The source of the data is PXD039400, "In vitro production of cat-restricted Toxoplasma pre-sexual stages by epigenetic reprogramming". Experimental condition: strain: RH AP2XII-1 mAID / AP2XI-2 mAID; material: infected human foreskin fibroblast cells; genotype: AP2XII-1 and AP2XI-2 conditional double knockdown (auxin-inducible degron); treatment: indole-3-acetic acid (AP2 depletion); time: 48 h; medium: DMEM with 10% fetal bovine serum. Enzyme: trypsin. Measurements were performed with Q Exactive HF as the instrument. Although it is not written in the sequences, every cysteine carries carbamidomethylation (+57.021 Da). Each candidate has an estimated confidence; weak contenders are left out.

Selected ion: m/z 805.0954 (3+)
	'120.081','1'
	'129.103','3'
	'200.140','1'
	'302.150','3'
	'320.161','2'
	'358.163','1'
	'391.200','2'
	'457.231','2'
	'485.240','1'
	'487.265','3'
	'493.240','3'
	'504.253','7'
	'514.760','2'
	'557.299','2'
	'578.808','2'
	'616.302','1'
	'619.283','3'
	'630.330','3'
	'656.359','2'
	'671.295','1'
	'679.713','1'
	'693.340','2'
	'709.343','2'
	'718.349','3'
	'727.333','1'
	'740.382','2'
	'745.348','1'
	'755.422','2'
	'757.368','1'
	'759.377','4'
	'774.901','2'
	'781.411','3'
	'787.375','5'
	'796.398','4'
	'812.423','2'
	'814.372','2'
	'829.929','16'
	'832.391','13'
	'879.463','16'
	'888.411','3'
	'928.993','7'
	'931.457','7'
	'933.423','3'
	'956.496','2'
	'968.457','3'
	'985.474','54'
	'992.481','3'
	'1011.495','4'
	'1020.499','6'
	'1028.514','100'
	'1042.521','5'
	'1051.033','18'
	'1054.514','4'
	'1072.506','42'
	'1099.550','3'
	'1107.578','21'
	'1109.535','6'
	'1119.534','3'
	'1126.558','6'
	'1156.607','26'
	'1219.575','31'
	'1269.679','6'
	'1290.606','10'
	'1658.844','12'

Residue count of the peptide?
Number of residues: 23.

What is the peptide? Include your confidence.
{"AKLEDVVGSGSTIKPVNVDSQNR": "99%"}

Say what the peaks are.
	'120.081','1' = ?
	'129.103','3' = ?
	'200.140','1' = b2
	'302.150','3' = ?
	'320.161','2' = ?
	'358.163','1' = int LED
	'391.200','2' = ?
	'457.231','2' = y8-H2O^2
	'485.240','1' = ?
	'487.265','3' = ?
	'493.240','3' = ?
	'504.253','7' = y4
	'514.760','2' = y9^2
	'557.299','2' = b5
	'578.808','2' = y10^2
	'616.302','1' = ?
	'619.283','3' = y5
	'630.330','3' = ?
	'656.359','2' = b6
	'671.295','1' = ?
	'679.713','1' = ?
	'693.340','2' = ?
	'709.343','2' = ?
	'718.349','3' = y6
	'727.333','1' = ?
	'740.382','2' = ?
	'745.348','1' = ?
	'755.422','2' = b7
	'757.368','1' = ?
	'759.377','4' = ?
	'774.901','2' = ?
	'781.411','3' = y22^3
	'787.375','5' = ?
	'796.398','4' = ?
	'812.423','2' = ?
	'814.372','2' = y7-H2O
	'829.929','16' = y16^2
	'832.391','13' = y7
	'879.463','16' = y17^2
	'888.411','3' = ?
	'928.993','7' = y18^2
	'931.457','7' = y8
	'933.423','3' = ?
	'956.496','2' = b10
	'968.457','3' = ?
	'985.474','54' = ?
	'992.481','3' = ?
	'1011.495','4' = y9-NH3
	'1020.499','6' = ?
	'1028.514','100' = y9
	'1042.521','5' = y20-NH3^2
	'1051.033','18' = y20^2
	'1054.514','4' = ?
	'1072.506','42' = ?
	'1099.550','3' = ?
	'1107.578','21' = y21^2
	'1109.535','6' = ?
	'1119.534','3' = ?
	'1126.558','6' = ?
	'1156.607','26' = y10
	'1219.575','31' = ?
	'1269.679','6' = y11
	'1290.606','10' = ?
	'1658.844','12' = y16